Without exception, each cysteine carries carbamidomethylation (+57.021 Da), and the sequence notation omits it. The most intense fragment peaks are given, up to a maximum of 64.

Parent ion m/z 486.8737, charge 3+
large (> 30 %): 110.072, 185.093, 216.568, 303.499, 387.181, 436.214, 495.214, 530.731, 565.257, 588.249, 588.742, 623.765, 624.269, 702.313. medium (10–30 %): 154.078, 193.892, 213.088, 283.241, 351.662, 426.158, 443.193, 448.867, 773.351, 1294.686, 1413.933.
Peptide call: DPADASEAHESSSR (near certain, 99%)
Molecular formula: C56H87N19O27 | Monoisotopic mass: 1457.6019 Da | Share of listed intensity explained: 61% | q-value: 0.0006 | Protein: Secretogranin-1 (CHGB, P05060) | Taxon: Homo sapiens | Neutral mass: 1457.599 Da | Order not shown by the fragments: D1-P2, S6-E7, S11-R14
Annotation:
185.093 a2
495.214 y9^2+
588.249 y11^2+
530.731 y10^2+
702.313 y6
565.257 y5
624.269 y12^2+ M+1
387.181 y7^2+
110.072 H immonium
623.765 y12^2+
436.214 y4
213.088 b2
351.662 y6^2+
773.351 y7
443.193 y8-17^2+

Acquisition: The sample analysed here came from Homo sapiens. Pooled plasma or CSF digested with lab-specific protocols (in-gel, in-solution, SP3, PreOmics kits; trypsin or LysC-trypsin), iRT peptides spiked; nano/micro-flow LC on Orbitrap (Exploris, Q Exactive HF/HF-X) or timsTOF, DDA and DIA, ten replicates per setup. The protease used was trypsin. The spectra were recorded with HCD fragmentation.